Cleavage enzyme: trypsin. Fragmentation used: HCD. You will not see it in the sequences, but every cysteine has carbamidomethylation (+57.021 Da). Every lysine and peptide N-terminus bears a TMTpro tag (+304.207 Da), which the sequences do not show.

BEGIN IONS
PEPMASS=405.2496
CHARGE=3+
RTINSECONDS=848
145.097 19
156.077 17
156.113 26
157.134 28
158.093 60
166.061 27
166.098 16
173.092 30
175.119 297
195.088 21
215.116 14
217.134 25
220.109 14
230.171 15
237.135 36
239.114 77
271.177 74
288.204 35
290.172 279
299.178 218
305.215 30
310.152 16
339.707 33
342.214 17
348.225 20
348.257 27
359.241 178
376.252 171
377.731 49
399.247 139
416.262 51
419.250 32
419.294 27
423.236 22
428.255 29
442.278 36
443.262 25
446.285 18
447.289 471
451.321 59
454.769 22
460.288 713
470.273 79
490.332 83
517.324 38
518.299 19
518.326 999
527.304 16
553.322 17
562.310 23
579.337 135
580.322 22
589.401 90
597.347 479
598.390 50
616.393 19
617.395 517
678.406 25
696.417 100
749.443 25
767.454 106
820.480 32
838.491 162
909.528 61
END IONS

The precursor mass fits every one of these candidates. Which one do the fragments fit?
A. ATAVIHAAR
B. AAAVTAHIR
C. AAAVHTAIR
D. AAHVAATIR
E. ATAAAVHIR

C
Per candidate, the matched b and y ions number 3 for A, 11 for B, 15 for C, 9 for D and 4 for E.

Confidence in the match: high, 99%
What each peak is: 175.119 (y1), 288.204 (y2), 359.241 (y3), 460.288 (y4), 597.347 (y5), 299.178 (y5++), 696.417 (y6), 767.454 (y7), 838.491 (y8), 376.252 (b1), 447.289 (b2), 518.326 (b3), 617.395 (b4), 377.731 (b5++), 428.255 (b6++), 158.093 (y1-NH3), 271.177 (y2-NH3), 342.214 (y3-NH3), 442.278 (y4-H2O), 443.262 (y4-NH3), 579.337 (y5-H2O), 580.322 (y5-NH3), 290.172 (y5-H2O++), 678.406 (y6-H2O), 339.707 (y6-H2O++), 749.443 (y7-H2O), 820.480 (y8-H2O), 419.250 (b6-H2O++), 454.769 (b7-H2O++), 348.257 (a1), 419.294 (a2), 490.332 (a3), 589.401 (a4), 399.247 (precursor-H2O+++), 145.097 (int(TA-CO)), 173.092 (int(TA)), 237.135 (int(VH)), 239.114 (int(HT)), 310.152 (int(HTA)), 423.236 (int(HTAI)), 305.215 (tag ion)